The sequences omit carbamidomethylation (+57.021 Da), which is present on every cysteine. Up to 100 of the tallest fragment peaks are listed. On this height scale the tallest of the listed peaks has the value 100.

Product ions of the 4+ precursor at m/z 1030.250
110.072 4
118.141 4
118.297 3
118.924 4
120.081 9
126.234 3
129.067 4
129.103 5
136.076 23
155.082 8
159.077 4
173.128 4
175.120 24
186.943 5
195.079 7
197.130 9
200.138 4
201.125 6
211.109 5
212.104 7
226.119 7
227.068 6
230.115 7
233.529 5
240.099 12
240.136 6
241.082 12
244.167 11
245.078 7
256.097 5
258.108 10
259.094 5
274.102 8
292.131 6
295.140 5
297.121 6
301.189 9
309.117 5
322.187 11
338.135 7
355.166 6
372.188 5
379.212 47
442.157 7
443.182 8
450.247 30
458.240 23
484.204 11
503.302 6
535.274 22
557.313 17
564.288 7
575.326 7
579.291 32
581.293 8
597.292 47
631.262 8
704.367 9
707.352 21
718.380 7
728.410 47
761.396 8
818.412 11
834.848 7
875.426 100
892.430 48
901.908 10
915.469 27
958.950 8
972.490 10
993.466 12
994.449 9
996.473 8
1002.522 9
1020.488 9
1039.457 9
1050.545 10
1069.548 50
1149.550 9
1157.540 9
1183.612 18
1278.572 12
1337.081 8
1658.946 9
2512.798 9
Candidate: [Acetyl]-QGEELPSEELQESQGLLHPQEVQVLEEQGQQEAGFR
Match confidence: high, 90%
Mods: acetylation on the N-terminus | Share of listed intensity explained: 31% | Bond coverage: 11 of 35 | From protein: Rho guanine nucleotide exchange factor 35 (ARHGEF35, A5YM69) | Location: 206-241 | Taxon: Homo sapiens | Order not shown by the fragments: Q1-E8, E9-L25, G29-Q30
Assignments: 110.07 [imm H]; 120.08 [imm F]; 175.12 [y(1)]; 240.10 [EAG-H2O internal]; 258.11 [EAG internal]; 322.19 [y(2)]; 379.21 [y(3)]; 443.18 [PSEE internal]; 450.25 [y(4)]; 579.29 [y(5)]; 707.35 [y(6)]; 892.43 [y(8)]; 1020.49 [y(9)]; 1069.55 [y(28) 3+]; 1149.55 [y(10)]; 1278.57 [y(11)]

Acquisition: The sample material stems from Homo sapiens. Protease: trypsin. The experiment used HCD for fragmentation.